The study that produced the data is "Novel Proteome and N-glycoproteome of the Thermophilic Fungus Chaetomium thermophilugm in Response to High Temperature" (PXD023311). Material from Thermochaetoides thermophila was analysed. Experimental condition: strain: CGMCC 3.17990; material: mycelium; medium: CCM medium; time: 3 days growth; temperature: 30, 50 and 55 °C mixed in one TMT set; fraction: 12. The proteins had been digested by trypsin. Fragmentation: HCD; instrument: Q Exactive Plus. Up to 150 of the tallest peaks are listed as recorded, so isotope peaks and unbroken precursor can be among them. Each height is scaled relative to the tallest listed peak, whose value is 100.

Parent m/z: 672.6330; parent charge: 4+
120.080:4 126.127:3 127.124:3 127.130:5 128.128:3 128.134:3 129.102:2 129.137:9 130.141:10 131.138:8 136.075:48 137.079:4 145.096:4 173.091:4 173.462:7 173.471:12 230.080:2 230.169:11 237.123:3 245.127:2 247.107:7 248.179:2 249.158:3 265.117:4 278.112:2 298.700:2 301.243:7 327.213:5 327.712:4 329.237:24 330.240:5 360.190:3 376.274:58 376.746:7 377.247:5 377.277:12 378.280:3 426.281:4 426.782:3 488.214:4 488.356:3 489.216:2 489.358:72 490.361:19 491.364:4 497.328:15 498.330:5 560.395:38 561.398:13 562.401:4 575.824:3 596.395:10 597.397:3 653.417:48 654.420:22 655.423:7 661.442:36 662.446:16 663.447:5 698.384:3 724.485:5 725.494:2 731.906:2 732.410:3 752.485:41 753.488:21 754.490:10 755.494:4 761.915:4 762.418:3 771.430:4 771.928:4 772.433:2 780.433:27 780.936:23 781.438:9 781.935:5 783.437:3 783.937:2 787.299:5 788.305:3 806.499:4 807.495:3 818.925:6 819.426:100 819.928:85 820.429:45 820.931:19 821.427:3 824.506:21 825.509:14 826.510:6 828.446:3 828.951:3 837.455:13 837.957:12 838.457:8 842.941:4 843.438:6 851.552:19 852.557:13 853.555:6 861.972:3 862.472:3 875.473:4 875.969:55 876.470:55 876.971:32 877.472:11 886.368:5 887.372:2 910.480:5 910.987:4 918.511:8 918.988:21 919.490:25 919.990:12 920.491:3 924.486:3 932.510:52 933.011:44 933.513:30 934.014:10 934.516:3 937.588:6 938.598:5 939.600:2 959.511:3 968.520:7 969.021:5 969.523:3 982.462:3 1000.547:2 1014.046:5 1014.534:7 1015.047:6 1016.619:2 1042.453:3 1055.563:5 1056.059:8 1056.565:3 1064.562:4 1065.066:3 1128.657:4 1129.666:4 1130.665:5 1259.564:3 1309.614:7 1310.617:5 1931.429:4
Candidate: (tmt)-VPAVGVVYNPFQDILYTAIK(tmt), carrying a sodium ion in place of a proton (+21.982 Da) at an undetermined site, probability 90%
Species: Chaetomium thermophilum | Precursor neutral mass: 2686.503 Da
Annotated peaks:
120.080 imm(F)
126.127 tag reporter
127.124 tag reporter
127.130 tag reporter
128.128 tag reporter
128.134 tag reporter
129.137 tag reporter
130.141 tag reporter
131.138 tag reporter
136.075 imm(Y)
137.079 imm(Y)+i
145.096 internal TA-CO
173.091 internal TA
230.169 tag ion
237.123 internal YT-CO
245.127 internal PF
247.107 internal YT-H2O
265.117 internal YT
278.112 internal YN
301.243 a_1
329.237 b_1
330.240 b_1+i
376.274 y_1
377.277 y_1+i
378.280 y_1+2i
489.358 y_2
490.361 y_2+i
491.364 y_2+2i
497.328 b_3
498.330 b_3+i
560.395 y_3
561.398 y_3+i
562.401 y_3+2i
596.395 b_4
597.397 b_4+i
653.417 b_5
654.420 b_5+i
655.423 b_5+2i
661.442 y_4
662.446 y_4+i
663.447 y_4+2i
724.485 a_6
725.494 a_6+i
731.906 y_10^2
732.410 y_10^2+i
752.485 b_6
753.488 b_6+i
754.490 b_6+2i
755.494 b_6+3i
771.430 y_11-H2O^2
771.928 y_11-H2O^2+i
772.433 y_11-H2O^2+2i
780.433 y_11^2
780.936 y_11^2+i
781.438 y_11^2+2i
781.935 y_11^2+3i
806.499 y_5-H2O
807.495 y_5-H2O+i
824.506 y_5
825.509 y_5+i
826.510 y_5+2i
828.446 y_12-H2O^2
828.951 y_12-H2O^2+i
837.455 y_12^2
837.957 y_12^2+i
838.457 y_12^2+2i
851.552 b_7
852.557 b_7+i
853.555 b_7+2i
910.480 y_13-NH3^2
910.987 y_13-NH3^2+i
918.988 y_13^2
919.490 y_13^2+i
919.990 y_13^2+2i
920.491 y_13^2+3i
937.588 y_6
938.598 y_6+i
939.600 y_6+2i
959.511 y_14-H2O^2
968.520 y_14^2
969.021 y_14^2+i
969.523 y_14^2+2i
1128.657 b_9
1129.666 b_9+i
1130.665 b_9+2i